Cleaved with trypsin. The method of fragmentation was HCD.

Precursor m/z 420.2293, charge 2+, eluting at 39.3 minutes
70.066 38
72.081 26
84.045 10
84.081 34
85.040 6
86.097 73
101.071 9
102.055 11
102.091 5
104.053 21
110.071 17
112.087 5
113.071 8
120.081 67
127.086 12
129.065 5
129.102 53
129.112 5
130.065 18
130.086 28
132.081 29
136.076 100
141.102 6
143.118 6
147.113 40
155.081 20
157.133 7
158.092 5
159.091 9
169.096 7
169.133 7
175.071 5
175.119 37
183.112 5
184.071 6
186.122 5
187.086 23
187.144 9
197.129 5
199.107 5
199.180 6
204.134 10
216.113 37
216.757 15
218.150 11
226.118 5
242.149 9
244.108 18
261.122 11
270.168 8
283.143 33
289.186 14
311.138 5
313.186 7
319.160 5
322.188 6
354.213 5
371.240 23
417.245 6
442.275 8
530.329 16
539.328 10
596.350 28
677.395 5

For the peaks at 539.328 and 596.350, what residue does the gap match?
They sit 57.022 apart, and that matches glycine (G) (residue mass 57.021).

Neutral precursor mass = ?
It comes to 838.444 Da, via (m/z − 1.00728) × 2.

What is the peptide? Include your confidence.
1) GWGPAPVR (confidence 0.99)

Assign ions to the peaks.
ion	m/z
immonium P	70.066
immonium V	72.081
immonium R-NH3	112.087
immonium R	129.112
y1-NH3	158.092
immonium W	159.091
y1	175.119
a2	216.113
GPA internal	226.118
b2	244.108
y5 2+	270.168
y3-NH3	354.213
y3	371.240
y4	442.275
y5	539.328
y6	596.350

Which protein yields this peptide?
Zinc finger FYVE domain-containing protein 1 (Zfyve1, Q810J8), residues 642 to 649 (not unique: other genes encoding it, 1).

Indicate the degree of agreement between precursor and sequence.
The deviation from the calculated m/z of 420.2298 is -1.1 ppm.

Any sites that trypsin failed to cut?
Missed sites: 0.